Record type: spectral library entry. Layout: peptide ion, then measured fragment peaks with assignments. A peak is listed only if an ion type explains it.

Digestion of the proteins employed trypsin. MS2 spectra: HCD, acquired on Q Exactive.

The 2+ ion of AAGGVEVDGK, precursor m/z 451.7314
(72.081, 35) "Imm-V"
(84.045, 15) "Imm-E-H2O"
(84.081, 33) "Imm-K-NH3"
(88.039, 11) "Imm-D"
(101.071, 5) "AG-CO internal"
(102.055, 25) "Imm-E"
(115.086, 100) "a2"
(129.065, 5) "AG internal"
(129.102, 36) "y1-H2O"
(130.086, 5) "y1-NH3"
(143.081, 71) "b2"
(147.112, 12) "y1"
(186.086, 21) "AGG internal"
(186.123, 4) "y2-H2O"
(200.102, 4) "b3"
(204.133, 28) "y2"
(214.118, 9) "GGV internal"
(257.124, 5) "b4"
(319.159, 12) "y3"
(343.158, 5) "GGVE internal"
(418.228, 15) "y4"
(529.256, 5) "y5-H2O"
(547.269, 27) "y5"
(646.332, 9) "y6"
(703.351, 16) "y7"
(760.380, 83) "y8"
(831.416, 9) "y9"
Match confidence: secure

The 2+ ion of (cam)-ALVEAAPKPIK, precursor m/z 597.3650
(84.081, 2) "Imm-K-NH3"
(86.097, 7) "Imm-L/I"
(101.071, 20) "a1"
(129.102, 3) "y1-H2O"
(130.086, 3) "y1-NH3"
(147.112, 9) "y1"
(201.123, 1) "VE-CO internal"
(211.142, 1) "PI internal"
(214.154, 100) "a2"
(226.154, 14) "PK internal"
(229.117, 3) "VE internal"
(242.149, 65) "b2"
(300.153, 3) "VEA internal"
(341.216, 14) "b3"
(357.248, 13) "y3"
(436.288, 2) "PKPI internal"
(470.259, 7) "b4"
(476.792, 5) "y9++"
(485.345, 1) "y4"
(533.333, 4) "y10++"
(541.295, 5) "b5"
(582.394, 18) "y5"
(612.330, 1) "b6"
(653.431, 12) "y6"
(724.468, 19) "y7"
(835.504, 4) "y8-H2O"
(853.509, 37) "y8"
(952.577, 64) "y9"
(1065.660, 4) "y10"
Match confidence: probable

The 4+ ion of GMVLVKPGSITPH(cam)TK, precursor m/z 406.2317
(129.102, 100) "y1-H2O"
(130.086, 31) "y1-NH3"
(147.112, 44) "y1"
(161.073, 29) "a2"
(189.068, 24) "b2"
(230.149, 9) "y2-H2O"
(248.159, 18) "y2"
(442.239, 10) "y3"
(497.767, 37) "y9++"
(539.291, 28) "y4"
(561.814, 23) "y10++"
(640.336, 13) "y5"
(994.526, 29) "y9"
Match confidence: probable

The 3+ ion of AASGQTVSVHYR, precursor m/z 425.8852
(101.071, 35) "Imm-Q"
(110.071, 10) "Imm-H"
(115.086, 100) "a2"
(131.081, 6) "AS-CO internal"
(136.075, 22) "Imm-Y"
(143.081, 66) "b2"
(145.060, 23) "SG internal"
(159.075, 8) "AS internal"
(173.127, 14) "TV-CO internal"
(175.118, 29) "y1"
(186.086, 14) "GQ internal"
(201.122, 12) "TV internal"
(212.101, 4) "b3-H2O"
(230.113, 10) "b3"
(238.124, 11) "y3++"
(269.123, 6) "b4-H2O"
(273.117, 11) "SGQ internal"
(331.173, 11) "y5++"
(338.179, 23) "y2"
(374.165, 12) "SGQT internal"
(380.702, 6) "y6++"
(431.231, 17) "y7++"
(475.235, 33) "y3"
(486.255, 16) "y8-H2O++"
(486.749, 28) "y8-NH3++"
(515.259, 8) "y9-NH3++"
(523.771, 16) "y9++"
(558.284, 13) "y10-H2O++"
(558.773, 8) "y10-NH3++"
(567.285, 18) "y10++"
(574.298, 21) "y4"
(661.338, 100) "y5"
(760.405, 46) "y6"
(861.453, 55) "y7"
Match confidence: secure